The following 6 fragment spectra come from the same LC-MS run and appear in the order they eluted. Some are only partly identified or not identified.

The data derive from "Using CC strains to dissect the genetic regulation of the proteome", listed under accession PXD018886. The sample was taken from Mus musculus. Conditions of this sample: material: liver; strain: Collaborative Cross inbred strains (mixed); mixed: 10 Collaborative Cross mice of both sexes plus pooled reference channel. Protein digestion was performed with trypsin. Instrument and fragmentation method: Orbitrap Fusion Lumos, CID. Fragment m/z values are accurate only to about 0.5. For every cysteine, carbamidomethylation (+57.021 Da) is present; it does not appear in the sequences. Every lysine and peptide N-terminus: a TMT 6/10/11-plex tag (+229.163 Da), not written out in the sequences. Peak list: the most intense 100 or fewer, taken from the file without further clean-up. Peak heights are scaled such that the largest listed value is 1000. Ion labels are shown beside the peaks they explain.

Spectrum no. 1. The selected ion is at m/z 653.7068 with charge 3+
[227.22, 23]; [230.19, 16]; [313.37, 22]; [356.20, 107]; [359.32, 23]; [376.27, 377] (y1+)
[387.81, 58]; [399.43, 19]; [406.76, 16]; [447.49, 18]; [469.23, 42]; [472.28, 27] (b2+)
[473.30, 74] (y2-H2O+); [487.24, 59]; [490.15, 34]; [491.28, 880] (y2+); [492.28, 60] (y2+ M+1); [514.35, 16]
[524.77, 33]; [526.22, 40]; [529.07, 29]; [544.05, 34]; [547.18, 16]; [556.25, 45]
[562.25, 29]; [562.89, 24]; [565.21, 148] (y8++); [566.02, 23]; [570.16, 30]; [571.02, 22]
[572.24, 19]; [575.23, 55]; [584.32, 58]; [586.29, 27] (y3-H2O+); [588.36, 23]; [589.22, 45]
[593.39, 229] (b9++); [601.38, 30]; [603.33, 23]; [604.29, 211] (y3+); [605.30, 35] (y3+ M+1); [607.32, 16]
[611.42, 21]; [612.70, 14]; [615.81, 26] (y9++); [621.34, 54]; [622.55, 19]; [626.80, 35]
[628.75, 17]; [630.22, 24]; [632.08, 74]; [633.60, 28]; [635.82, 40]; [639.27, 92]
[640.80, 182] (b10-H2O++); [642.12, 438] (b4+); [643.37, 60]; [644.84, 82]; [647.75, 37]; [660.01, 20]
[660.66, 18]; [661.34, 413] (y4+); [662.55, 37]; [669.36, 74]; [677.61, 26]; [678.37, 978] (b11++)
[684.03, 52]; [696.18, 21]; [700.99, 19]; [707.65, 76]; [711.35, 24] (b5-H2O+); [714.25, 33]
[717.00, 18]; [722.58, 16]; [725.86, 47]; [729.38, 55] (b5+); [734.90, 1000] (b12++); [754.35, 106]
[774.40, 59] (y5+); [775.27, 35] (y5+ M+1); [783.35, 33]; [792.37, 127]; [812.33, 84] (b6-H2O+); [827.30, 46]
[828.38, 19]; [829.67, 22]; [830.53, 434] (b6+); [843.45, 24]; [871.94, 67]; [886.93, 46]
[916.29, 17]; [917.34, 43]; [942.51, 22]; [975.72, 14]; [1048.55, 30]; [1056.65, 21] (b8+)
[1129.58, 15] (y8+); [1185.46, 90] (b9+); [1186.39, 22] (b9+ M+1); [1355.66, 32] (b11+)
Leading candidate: ELGISTPEELGLDK (confident)
Precursor error: +0.4 ppm | Explained intensity: 69%

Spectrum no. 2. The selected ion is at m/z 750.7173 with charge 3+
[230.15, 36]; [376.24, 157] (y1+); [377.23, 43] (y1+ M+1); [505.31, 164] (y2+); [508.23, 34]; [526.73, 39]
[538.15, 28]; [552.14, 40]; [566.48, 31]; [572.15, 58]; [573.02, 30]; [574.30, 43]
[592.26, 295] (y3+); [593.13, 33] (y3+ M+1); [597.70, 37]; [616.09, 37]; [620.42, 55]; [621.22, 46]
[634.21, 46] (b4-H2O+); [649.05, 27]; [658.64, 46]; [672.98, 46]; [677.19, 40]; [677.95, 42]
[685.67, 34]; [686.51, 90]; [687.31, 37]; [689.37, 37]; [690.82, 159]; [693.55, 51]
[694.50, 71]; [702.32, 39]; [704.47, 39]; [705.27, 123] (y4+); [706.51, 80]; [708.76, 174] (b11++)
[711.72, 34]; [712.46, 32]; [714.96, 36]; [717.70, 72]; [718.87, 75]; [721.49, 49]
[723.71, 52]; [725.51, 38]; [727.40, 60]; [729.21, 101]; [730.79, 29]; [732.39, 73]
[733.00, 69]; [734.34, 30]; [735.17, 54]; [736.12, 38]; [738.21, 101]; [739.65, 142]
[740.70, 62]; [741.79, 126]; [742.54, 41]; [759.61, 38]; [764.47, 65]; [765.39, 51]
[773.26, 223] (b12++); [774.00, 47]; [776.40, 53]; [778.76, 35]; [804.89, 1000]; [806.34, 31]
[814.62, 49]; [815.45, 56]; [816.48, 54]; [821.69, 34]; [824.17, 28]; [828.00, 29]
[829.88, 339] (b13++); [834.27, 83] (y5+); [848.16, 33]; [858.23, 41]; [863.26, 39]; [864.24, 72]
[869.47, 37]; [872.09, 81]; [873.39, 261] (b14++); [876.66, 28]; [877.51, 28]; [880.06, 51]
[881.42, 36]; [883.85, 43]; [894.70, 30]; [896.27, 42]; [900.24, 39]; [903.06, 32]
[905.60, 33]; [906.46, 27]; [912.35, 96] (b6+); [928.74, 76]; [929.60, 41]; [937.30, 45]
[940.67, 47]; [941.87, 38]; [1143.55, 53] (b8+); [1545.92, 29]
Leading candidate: TFSSLFCASDAEISEK (probable)
Precursor error: +0.4 ppm | Explained intensity: 29%

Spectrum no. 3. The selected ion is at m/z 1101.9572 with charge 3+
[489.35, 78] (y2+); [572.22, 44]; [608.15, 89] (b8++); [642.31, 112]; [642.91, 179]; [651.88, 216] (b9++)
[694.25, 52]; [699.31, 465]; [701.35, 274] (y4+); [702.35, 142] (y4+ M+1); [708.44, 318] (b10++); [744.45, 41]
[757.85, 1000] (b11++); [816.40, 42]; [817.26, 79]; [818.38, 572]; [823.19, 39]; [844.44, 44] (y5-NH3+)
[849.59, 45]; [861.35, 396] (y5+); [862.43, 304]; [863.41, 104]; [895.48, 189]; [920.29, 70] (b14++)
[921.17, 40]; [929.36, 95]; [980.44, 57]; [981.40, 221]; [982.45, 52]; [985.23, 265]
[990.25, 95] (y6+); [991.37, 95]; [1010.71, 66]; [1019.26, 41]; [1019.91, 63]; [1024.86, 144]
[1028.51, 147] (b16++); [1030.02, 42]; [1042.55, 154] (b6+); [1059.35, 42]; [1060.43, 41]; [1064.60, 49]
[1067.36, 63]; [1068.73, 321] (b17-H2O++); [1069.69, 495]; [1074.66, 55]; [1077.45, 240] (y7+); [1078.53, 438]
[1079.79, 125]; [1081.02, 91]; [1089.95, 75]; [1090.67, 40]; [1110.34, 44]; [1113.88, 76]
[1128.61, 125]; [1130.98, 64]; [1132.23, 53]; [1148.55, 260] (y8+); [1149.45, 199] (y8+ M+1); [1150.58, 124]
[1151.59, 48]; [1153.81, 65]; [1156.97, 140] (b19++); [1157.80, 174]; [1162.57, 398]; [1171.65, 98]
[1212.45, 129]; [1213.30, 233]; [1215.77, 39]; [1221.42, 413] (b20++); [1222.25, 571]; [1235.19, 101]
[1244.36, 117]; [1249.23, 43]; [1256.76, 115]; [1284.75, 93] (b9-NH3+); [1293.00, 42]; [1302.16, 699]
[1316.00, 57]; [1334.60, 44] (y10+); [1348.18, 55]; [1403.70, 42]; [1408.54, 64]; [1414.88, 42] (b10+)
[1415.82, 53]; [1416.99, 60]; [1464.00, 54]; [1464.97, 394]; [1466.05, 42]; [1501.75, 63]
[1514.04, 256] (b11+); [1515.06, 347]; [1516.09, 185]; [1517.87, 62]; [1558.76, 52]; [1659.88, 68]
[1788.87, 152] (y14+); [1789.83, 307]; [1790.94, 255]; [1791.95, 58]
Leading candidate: AKAIVTTASLVPEVESVASECPDLK with an M+2 precursor (confident)
Explained intensity: 33%

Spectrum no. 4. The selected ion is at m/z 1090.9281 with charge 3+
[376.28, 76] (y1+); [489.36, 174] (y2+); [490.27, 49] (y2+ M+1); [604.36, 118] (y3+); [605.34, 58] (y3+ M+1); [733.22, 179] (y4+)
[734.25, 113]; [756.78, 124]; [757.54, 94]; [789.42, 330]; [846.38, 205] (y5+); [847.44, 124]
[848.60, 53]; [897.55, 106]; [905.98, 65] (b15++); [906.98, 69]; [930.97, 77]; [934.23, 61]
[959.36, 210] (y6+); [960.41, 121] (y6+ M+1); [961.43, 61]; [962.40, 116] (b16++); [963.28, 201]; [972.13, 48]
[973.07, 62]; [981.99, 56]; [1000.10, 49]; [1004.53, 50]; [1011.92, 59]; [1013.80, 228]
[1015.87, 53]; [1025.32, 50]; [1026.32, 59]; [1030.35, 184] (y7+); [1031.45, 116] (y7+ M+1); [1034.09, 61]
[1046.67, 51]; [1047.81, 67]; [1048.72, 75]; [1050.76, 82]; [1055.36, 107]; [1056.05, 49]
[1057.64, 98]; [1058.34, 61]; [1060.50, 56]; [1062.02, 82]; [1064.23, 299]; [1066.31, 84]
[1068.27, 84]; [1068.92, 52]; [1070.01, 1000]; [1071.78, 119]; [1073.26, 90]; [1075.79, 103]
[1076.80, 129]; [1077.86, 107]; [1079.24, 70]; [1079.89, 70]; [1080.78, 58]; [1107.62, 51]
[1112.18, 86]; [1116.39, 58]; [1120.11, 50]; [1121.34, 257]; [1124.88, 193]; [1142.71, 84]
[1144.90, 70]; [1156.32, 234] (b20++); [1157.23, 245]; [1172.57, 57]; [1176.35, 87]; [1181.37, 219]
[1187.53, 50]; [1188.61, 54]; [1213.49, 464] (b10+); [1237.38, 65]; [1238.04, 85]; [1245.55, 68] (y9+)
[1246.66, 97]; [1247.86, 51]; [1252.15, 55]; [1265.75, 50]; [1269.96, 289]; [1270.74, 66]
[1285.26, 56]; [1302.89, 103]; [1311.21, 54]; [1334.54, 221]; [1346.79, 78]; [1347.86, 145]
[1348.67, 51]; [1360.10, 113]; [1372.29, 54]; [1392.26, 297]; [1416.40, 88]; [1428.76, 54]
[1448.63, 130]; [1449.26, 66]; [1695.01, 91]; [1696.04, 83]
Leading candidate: RGPTGVITTTM[Oxidation]TDSFLTSQALLEDLK with an M+1 precursor (possible) or RGPTGVITTTM[Oxidation]TDSFLTSQ[Deamidated]ALLEDLK (unlikely)
The 1 Da shift has two readings: isotope or deamidation.

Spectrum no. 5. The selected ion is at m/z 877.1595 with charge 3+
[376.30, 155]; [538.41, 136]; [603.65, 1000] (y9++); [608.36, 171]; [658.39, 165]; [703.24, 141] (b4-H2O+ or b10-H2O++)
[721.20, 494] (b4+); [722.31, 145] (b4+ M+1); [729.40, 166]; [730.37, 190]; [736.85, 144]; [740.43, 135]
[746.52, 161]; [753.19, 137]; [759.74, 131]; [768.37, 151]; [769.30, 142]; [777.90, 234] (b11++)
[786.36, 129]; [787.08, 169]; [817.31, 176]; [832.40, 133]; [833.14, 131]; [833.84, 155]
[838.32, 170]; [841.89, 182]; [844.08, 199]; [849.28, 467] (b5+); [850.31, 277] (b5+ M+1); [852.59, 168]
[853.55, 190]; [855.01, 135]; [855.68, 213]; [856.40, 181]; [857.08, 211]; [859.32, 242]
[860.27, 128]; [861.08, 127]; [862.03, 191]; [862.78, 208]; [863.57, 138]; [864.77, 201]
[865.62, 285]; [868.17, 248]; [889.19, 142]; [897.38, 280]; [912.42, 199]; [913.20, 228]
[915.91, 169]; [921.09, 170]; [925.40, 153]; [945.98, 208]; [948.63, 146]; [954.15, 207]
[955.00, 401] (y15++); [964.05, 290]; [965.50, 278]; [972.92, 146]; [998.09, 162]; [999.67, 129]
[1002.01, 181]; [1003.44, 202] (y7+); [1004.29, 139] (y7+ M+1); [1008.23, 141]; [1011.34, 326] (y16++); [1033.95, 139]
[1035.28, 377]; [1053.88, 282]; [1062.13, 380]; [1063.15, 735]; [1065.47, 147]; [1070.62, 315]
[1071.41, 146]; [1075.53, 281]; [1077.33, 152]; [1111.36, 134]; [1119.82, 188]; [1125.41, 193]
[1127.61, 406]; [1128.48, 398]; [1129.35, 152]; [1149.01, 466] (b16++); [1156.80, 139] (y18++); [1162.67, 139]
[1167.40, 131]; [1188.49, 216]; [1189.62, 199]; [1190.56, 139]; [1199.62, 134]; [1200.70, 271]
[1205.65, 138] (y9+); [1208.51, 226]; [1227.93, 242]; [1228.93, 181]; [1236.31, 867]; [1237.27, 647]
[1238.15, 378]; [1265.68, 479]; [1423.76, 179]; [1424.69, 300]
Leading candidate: SQYLQFQLADMATKLVASR with an M+1 precursor (probable)
Explained intensity: 20%

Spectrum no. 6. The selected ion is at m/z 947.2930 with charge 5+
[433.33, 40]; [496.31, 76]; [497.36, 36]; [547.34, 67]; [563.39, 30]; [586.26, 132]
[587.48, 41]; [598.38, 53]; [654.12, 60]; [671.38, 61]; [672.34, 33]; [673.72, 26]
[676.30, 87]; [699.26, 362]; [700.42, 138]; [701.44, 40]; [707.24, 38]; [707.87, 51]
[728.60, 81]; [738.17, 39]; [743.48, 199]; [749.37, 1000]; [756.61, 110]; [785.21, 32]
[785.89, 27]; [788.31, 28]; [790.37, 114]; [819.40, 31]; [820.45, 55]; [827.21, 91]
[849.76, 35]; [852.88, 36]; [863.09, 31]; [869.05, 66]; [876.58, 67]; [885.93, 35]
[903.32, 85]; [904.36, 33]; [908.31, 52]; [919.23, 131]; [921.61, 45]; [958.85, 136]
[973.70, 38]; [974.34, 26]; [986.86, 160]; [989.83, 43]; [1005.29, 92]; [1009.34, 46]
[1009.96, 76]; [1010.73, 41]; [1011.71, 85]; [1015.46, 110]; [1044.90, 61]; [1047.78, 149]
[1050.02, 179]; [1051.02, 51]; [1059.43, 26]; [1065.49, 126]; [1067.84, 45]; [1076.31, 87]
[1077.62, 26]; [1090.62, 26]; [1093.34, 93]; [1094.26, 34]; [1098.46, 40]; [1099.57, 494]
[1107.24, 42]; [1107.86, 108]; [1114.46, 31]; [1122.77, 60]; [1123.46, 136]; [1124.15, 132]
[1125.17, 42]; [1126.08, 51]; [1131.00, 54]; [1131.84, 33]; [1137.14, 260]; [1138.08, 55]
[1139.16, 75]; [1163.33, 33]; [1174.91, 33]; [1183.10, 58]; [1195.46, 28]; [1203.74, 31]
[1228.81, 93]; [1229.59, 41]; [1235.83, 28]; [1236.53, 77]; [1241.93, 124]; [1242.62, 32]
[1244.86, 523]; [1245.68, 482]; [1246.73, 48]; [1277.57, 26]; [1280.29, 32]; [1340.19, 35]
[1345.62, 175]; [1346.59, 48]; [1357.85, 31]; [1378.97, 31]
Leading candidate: unknown